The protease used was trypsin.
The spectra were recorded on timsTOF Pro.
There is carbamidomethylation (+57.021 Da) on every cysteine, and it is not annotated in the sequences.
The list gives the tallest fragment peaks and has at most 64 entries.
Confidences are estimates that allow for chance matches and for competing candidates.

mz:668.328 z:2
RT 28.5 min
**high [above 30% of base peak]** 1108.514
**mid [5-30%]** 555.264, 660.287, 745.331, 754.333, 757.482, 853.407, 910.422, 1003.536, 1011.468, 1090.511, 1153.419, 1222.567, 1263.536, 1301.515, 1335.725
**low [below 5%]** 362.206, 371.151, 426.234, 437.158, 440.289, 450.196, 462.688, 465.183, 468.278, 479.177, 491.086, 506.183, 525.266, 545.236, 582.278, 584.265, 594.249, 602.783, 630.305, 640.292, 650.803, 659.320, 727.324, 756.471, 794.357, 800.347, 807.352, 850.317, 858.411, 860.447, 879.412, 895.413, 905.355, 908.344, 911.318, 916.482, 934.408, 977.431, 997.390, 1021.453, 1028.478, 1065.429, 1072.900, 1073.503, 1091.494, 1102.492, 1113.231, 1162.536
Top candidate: LNPTGVNDYASGK (prob. 0.99)
Modifications: none
Molecular formula: C57H90N16O21
Share of listed intensity explained: 56%
Backbone bonds with an ion: 9 of 12
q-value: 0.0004
Observed mass: 1334.641 Da
Interpreted peaks: y11 (1108.514) | y9 (910.422) | y10 (1011.468) | y12 (1222.567) | y7 (754.333) | y8 (853.407) | y11-H2O (1090.511) | y6 (640.292) | int. PTGVND (584.265) | b4 (426.234) | y11-NH3 (1091.494) | prec-H2O++ (659.320) | y4 (362.206) | b10-NH3 (1028.478) | y12-H2O++ (602.783) | b8-NH3 (794.357) | y5 (525.266)